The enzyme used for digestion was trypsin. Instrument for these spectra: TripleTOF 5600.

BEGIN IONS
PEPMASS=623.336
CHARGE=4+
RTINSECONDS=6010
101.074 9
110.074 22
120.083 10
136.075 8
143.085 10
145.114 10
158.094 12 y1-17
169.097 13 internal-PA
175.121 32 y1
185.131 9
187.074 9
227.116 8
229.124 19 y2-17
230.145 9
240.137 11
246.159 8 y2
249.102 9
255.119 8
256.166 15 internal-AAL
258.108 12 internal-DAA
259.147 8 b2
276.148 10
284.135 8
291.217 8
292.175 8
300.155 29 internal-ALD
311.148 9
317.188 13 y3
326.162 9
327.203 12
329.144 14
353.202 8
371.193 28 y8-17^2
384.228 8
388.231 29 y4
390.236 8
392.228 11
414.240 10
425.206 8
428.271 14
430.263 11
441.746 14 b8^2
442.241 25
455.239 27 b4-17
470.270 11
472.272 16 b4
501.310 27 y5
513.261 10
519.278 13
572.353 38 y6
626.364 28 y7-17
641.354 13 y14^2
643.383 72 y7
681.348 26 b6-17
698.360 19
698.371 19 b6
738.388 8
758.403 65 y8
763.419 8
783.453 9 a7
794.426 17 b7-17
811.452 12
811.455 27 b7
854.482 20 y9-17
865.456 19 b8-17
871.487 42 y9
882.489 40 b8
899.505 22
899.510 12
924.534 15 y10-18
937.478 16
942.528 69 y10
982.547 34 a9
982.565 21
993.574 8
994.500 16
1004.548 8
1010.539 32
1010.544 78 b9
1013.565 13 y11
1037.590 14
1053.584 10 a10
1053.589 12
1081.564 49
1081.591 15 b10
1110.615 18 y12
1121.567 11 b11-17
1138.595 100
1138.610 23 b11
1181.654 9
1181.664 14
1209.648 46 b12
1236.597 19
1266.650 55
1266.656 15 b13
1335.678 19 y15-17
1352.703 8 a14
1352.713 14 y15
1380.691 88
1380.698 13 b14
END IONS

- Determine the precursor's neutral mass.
  Evaluating 4 × (m/z − 1.00728) gives 2489.315 Da.

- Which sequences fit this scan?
  [+144.1021]-GGGRPELAQAGAGNPAALDAALAAAR
Reliability: 99%

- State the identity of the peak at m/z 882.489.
  The peak at m/z 882.489 comes from b8, that is, the first 8 residues (GGGRPELA), charge 1+.